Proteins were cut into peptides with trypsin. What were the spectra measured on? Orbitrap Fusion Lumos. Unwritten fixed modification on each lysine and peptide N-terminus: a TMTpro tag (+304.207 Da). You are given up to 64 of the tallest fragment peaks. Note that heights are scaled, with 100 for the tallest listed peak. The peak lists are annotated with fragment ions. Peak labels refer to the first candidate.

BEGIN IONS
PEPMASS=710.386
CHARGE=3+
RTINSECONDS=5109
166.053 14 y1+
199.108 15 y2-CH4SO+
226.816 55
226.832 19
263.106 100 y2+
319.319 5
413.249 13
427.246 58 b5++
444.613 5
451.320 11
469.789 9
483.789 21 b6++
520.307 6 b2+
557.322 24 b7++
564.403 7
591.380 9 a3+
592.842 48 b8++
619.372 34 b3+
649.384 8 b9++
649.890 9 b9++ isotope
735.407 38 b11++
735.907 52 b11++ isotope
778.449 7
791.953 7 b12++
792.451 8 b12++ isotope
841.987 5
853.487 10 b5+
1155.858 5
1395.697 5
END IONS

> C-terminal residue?
Methionine (M).

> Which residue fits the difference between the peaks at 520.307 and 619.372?
The interval measures 99.065 and matches valine (V), residue mass 99.068.

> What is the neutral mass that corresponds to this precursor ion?
Multiplying (m/z − 1.00728) by 3 gives a neutral mass of 2128.136 Da.

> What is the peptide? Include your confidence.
{"TNVPHIFAIGDIVGQPM(+15.99)": "confident"}

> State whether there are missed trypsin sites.
None.

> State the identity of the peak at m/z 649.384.
For m/z 649.384, the assignment is b9++: the first 9 residues (TNVPHIFAI), charge 2+.